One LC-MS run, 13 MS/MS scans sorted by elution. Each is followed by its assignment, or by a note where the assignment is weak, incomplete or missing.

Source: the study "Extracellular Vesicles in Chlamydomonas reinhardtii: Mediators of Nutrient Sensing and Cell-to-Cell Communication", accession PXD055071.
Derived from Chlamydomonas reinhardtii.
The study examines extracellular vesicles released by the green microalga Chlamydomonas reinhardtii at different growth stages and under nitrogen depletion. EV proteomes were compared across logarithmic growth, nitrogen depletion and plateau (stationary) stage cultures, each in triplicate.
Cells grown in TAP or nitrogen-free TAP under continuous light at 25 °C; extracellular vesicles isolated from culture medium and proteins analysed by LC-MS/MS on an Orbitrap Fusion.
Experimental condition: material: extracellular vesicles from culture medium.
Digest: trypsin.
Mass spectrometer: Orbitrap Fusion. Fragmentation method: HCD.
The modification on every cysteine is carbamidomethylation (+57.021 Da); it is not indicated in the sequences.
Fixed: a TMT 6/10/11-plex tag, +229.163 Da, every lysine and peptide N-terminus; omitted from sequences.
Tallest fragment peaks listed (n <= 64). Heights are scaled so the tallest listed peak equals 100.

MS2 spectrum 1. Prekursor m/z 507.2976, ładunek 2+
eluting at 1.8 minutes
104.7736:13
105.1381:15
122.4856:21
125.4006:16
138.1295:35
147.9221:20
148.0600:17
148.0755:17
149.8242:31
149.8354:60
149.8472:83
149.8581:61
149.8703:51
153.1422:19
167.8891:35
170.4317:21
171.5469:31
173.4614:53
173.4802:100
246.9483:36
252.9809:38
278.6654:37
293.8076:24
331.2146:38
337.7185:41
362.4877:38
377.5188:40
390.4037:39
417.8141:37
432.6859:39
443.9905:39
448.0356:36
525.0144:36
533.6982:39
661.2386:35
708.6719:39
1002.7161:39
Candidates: unknown
Precursor neutral mass: 1012.581 Da

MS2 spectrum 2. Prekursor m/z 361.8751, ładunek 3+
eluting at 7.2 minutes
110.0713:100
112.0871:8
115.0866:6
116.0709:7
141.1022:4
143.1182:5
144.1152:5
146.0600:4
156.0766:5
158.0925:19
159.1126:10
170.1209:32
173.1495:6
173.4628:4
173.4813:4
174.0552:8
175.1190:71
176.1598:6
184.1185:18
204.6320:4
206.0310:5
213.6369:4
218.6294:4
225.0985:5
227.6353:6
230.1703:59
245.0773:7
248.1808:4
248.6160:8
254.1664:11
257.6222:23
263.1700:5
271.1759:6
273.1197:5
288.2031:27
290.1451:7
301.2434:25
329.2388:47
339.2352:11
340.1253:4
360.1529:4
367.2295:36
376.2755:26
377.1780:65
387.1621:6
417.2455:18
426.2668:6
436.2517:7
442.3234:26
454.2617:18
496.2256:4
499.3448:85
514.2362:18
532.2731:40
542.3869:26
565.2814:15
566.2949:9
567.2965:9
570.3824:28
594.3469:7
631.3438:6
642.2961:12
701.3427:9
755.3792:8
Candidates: {"VLGAHSDR": 0.98}
Modified residues: only the fixed ones | Monoisotopic mass: 1082.6035 Da | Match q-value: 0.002 | Protein match: Nucleolar complex protein 2 (CHLRE_09g391652v5, A0A2K3DE77) | Position in protein: 578-585 | Protein's organism: Chlamydomonas reinhardtii | Precursor neutral mass: 1082.603 Da
Fragment annotation: 110.0713 = imm. H, 112.0871 = imm. R-NH3, 158.0925 = y1-NH3, 175.1190 = y1, 225.0985 = HS internal, 230.1703 = cleaved tag, 248.6160 = y4-H2O++, 257.6222 = y4++, 273.1197 = y2-NH3, 290.1451 = y2, 301.2434 = a1, 329.2388 = b1, 340.1253 = HSD internal, 360.1529 = y3-NH3, 377.1780 = y3, 442.3234 = b2, 496.2256 = y4-H2O, 499.3448 = b3, 514.2362 = y4, 542.3869 = a4, 570.3824 = b4, 642.2961 = y6, 755.3792 = y7

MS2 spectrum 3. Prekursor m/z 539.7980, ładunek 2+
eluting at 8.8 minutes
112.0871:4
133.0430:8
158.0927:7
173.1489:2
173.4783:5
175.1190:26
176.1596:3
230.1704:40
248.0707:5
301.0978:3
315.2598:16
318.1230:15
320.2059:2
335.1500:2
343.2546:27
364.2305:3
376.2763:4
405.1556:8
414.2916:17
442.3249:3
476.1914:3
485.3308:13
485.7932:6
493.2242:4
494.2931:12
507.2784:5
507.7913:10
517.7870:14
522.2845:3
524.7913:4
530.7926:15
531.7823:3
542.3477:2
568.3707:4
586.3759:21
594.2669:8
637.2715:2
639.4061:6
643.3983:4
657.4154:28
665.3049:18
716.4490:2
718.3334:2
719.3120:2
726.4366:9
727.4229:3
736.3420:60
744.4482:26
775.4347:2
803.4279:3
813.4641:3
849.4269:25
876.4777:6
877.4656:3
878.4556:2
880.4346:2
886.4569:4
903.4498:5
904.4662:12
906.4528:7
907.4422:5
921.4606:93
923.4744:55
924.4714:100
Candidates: {"LAATASCR": 0.98}
Modified residues: only the fixed ones | Monoisotopic mass: 1077.5804 Da | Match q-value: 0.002 | Protein match: Pherophorin domain-containing protein (CHLRE_10g420200v5, A0A2K3D939) | Position in protein: 270-277 | Protein's organism: Chlamydomonas reinhardtii | Precursor neutral mass: 1077.581 Da
Fragment annotation: 112.0871 = imm. R-NH3, 133.0430 = imm. C(cam), 158.0927 = y1-NH3, 175.1190 = y1, 230.1704 = cleaved tag, 248.0707 = SC internal, 315.2598 = a1, 318.1230 = y2-NH3, 335.1500 = y2, 343.2546 = b1, 405.1556 = y3-NH3, 414.2916 = b2, 476.1914 = y4-NH3, 485.3308 = b3, 493.2242 = y4, 530.7926 = parent-H2O++, 568.3707 = b4-H2O, 586.3759 = b4, 594.2669 = y5, 639.4061 = b5-H2O, 657.4154 = b5, 665.3049 = y6, 716.4490 = a6, 718.3334 = y7-H2O, 719.3120 = y7-NH3, 726.4366 = b6-H2O, 736.3420 = y7, 744.4482 = b6

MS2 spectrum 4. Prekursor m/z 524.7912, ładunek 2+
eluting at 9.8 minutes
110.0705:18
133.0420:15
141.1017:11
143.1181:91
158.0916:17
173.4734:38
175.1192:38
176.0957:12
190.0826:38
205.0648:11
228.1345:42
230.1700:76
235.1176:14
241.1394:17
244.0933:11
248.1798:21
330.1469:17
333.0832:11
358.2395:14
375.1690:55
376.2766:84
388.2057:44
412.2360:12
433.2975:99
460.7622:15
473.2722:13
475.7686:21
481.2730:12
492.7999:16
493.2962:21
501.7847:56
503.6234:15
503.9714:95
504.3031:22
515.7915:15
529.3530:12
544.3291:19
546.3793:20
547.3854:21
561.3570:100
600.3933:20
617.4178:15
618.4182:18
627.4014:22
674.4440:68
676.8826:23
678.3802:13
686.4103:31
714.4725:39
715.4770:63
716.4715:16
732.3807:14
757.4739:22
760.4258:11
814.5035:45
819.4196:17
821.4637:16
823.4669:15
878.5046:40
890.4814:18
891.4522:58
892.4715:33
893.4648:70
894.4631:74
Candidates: {"SLVACGGR": 0.80}
Precursor neutral mass: 1047.568 Da
Fragment annotation: 133.0420 = imm. C(cam), 158.0916 = y1-NH3, 175.1192 = y1, 230.1700 = cleaved tag, 515.7915 = parent-H2O++, 529.3530 = b3, 600.3933 = b4, 732.3807 = y7, 760.4258 = b5

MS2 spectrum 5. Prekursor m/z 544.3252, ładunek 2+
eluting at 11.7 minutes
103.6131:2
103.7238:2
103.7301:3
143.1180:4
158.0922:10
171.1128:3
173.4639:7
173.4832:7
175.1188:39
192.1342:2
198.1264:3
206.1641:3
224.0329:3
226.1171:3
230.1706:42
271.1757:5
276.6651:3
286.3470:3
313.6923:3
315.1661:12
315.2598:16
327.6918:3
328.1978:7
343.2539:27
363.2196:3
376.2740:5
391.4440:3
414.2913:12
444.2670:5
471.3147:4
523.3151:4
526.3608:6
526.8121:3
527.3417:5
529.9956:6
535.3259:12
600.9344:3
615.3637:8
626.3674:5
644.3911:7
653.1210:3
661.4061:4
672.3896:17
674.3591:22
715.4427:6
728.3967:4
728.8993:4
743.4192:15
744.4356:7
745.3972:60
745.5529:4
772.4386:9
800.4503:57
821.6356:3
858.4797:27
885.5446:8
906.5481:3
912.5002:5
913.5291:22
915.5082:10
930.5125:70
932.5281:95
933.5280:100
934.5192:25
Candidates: {"LAGGSGAGLR": 0.95}
Modified residues: only the fixed ones | Monoisotopic mass: 1086.6348 Da | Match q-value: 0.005 | Protein match: Chitinase (CHLRE_10g458350v5, A0A2K3DBP7) | Position in protein: 1447-1456 | Protein's organism: Chlamydomonas reinhardtii | Precursor neutral mass: 1086.636 Da
Fragment annotation: 158.0922 = y1-NH3, 175.1188 = y1, 230.1706 = cleaved tag, 271.1757 = y2-NH3, 315.2598 = a1, 328.1978 = y3-NH3, 343.2539 = b1, 414.2913 = b2, 471.3147 = b3, 535.3259 = parent-H2O++, 615.3637 = b5, 644.3911 = a6, 672.3896 = b6, 674.3591 = y8, 743.4192 = b7, 745.3972 = y9, 800.4503 = b8, 913.5291 = b9

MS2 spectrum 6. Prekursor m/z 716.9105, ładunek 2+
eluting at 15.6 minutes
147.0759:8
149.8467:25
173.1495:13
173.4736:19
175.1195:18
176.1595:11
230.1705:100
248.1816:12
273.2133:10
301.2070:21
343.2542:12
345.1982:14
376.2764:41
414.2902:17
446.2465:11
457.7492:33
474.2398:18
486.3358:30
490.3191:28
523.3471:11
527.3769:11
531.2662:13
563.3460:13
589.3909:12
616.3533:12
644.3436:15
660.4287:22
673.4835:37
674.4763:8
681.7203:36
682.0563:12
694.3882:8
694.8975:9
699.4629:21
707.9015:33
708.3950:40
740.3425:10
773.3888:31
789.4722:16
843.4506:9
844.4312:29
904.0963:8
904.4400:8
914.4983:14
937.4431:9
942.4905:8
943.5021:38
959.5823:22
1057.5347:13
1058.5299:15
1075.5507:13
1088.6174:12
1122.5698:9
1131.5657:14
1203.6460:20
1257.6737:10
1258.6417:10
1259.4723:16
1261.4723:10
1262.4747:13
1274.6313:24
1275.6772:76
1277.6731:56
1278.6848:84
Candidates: {"DEAVAEVNK": 0.45, "DEAVEAVNK": 0.10}
These differ by one swap of neighbours.
Precursor neutral mass: 1431.806 Da
Fragment annotation for the leading candidate: 230.1705 = cleaved tag, 345.1982 = b1, 376.2764 = y1, 446.2465 = a2, 474.2398 = b2, 490.3191 = y2, 589.3909 = y3, 616.3533 = a4, 644.3436 = b4, 707.9015 = parent-H2O++, 708.3950 = parent-NH3++, 789.4722 = y5, 844.4312 = b6, 943.5021 = b7, 959.5823 = y7, 1057.5347 = b8, 1058.5299 = b8 isotope, 1088.6174 = y8

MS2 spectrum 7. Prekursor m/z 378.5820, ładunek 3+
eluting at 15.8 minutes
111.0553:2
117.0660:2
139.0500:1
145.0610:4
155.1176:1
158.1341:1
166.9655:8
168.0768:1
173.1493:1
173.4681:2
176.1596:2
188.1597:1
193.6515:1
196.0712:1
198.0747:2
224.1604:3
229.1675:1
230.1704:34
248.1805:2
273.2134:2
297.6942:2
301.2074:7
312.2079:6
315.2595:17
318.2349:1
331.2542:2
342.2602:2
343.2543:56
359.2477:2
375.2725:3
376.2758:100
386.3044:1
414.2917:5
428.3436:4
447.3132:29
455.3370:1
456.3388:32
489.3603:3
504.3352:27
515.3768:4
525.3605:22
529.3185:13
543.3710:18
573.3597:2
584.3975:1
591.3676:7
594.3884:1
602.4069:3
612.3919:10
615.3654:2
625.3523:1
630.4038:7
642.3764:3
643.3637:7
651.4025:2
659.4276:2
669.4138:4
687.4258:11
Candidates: {"ILSSGAK": 0.90}
Modified residues: only the fixed ones | Monoisotopic mass: 1132.7222 Da | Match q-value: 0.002 | Precursor neutral mass: 1132.724 Da
Fragment annotation: 117.0660 = SG-CO internal, 145.0610 = SG internal, 224.1604 = y2++, 230.1704 = cleaved tag, 315.2595 = a1, 343.2543 = b1, 359.2477 = y1-NH3, 376.2758 = y1, 428.3436 = a2, 447.3132 = y2, 456.3388 = b2, 504.3352 = y3, 515.3768 = a3, 525.3605 = b3-H2O, 543.3710 = b3, 573.3597 = y4-H2O, 591.3676 = y4, 602.4069 = a4, 612.3919 = b4-H2O, 630.4038 = b4, 659.4276 = a5, 669.4138 = b5-H2O, 687.4258 = b5

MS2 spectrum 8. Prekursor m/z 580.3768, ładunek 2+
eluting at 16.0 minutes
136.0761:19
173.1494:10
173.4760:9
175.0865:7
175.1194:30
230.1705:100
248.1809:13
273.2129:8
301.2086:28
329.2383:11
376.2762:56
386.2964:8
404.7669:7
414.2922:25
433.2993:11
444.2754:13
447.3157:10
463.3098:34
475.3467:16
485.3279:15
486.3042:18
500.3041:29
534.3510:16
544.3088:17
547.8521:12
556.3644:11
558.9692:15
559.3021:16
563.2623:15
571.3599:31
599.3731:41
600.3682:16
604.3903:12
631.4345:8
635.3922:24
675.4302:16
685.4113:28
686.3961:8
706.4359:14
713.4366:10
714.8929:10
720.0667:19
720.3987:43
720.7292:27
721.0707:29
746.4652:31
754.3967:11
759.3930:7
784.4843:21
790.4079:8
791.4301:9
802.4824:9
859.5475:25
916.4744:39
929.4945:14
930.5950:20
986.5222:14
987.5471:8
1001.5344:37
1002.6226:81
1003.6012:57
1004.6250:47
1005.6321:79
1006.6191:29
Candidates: {"AIAAEVK": 0.85}
Modified residues: only the fixed ones | Monoisotopic mass: 1158.7378 Da | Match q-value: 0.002 | Protein match: Uncharacterized protein (CHLRE_24g755497v5, A0A2K3CN34) | Position in protein: 292-298 | Protein's organism: Chlamydomonas reinhardtii | Precursor neutral mass: 1158.739 Da
Fragment annotation: 230.1705 = cleaved tag, 273.2129 = a1, 301.2086 = b1, 376.2762 = y1, 386.2964 = a2, 414.2922 = b2, 475.3467 = y2, 485.3279 = b3, 556.3644 = b4, 604.3903 = y3, 675.4302 = y4, 685.4113 = b5, 746.4652 = y5, 784.4843 = b6, 859.5475 = y6

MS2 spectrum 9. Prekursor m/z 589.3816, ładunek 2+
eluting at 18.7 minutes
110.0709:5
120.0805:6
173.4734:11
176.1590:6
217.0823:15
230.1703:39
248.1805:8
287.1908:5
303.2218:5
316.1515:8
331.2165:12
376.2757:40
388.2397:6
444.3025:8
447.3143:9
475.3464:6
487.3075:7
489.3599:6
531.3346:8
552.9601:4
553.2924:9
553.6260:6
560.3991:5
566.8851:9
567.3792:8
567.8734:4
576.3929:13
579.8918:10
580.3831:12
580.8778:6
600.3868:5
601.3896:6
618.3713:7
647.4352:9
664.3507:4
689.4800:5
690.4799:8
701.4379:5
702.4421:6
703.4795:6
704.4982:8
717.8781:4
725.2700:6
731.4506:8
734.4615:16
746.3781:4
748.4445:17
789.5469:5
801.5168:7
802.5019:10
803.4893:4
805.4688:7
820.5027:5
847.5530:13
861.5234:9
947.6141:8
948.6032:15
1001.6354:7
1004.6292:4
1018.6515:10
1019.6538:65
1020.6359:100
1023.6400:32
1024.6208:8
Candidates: {"TLSSLAK": 0.90}
Modified residues: only the fixed ones | Monoisotopic mass: 1176.7484 Da | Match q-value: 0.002 | Protein match: Uncharacterized protein (CHLRE_12g483750v5, A8JHT7) | Position in protein: 167-173 | Protein's organism: Chlamydomonas reinhardtii | Precursor neutral mass: 1176.749 Da
Fragment annotation: 230.1703 = cleaved tag, 303.2218 = a1, 331.2165 = b1, 376.2757 = y1, 444.3025 = b2, 447.3143 = y2, 531.3346 = b3, 560.3991 = y3, 580.3831 = parent-H2O++, 580.8778 = parent-NH3++, 618.3713 = b4, 647.4352 = y4, 731.4506 = b5, 734.4615 = y5, 847.5530 = y6

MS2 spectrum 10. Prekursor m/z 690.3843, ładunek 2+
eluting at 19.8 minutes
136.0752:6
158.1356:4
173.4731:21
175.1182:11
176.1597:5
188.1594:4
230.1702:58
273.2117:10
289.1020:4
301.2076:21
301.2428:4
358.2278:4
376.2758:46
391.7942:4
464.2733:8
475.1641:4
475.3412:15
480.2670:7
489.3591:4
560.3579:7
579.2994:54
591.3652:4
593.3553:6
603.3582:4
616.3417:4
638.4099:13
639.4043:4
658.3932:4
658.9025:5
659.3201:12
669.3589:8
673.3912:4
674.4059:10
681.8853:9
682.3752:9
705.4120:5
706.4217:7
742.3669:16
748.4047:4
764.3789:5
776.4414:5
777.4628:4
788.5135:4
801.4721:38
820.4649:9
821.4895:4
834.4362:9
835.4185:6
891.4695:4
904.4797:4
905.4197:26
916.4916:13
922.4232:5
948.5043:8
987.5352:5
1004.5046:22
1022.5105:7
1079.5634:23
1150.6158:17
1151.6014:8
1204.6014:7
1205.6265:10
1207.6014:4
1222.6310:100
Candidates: {"TTM[+15.9949]YYVK": 0.60}
Precursor neutral mass: 1378.754 Da
Fragment annotation: 136.0752 = imm. Y, 230.1702 = cleaved tag, 376.2758 = y1, 475.3412 = y2, 579.2994 = b3, 638.4099 = y3, 681.8853 = parent-NH3++, 742.3669 = b4, 801.4721 = y4, 905.4197 = b5, 948.5043 = y5, 1004.5046 = b6

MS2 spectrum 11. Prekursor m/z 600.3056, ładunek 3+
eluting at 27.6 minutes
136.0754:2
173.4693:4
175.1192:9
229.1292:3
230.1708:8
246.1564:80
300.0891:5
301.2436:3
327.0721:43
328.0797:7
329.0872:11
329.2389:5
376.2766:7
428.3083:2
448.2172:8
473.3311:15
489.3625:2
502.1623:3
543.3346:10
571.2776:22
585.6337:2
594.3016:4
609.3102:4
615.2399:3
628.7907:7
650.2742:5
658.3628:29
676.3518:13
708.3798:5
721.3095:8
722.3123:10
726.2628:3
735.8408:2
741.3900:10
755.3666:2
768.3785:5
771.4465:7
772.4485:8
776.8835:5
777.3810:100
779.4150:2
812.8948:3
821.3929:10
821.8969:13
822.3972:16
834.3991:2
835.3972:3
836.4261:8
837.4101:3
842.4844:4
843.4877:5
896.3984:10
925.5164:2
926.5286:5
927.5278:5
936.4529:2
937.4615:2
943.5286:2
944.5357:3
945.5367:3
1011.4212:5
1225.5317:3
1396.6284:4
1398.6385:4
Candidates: none found
Precursor neutral mass: 1797.895 Da

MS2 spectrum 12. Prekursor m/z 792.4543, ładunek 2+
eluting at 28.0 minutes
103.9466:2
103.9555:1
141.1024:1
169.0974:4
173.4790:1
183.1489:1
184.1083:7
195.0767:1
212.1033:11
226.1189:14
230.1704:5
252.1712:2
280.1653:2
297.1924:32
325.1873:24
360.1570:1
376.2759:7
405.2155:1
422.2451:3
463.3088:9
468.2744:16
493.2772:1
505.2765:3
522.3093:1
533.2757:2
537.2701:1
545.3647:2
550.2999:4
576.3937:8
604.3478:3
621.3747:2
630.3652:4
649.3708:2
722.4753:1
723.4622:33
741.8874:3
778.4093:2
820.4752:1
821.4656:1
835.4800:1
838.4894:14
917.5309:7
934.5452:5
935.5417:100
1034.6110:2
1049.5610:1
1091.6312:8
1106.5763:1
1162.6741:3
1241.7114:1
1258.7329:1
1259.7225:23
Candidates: unassigned
Precursor neutral mass: 1582.894 Da

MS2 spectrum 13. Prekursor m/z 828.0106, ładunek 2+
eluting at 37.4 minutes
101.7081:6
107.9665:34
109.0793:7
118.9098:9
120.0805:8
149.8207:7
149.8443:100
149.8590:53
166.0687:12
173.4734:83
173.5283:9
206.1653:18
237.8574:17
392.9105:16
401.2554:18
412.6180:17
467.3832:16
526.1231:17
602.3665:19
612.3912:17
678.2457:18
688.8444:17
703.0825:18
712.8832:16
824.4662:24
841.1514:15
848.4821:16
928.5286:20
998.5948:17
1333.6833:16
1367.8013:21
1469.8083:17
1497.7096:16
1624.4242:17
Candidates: unidentified
Precursor neutral mass: 1654.007 Da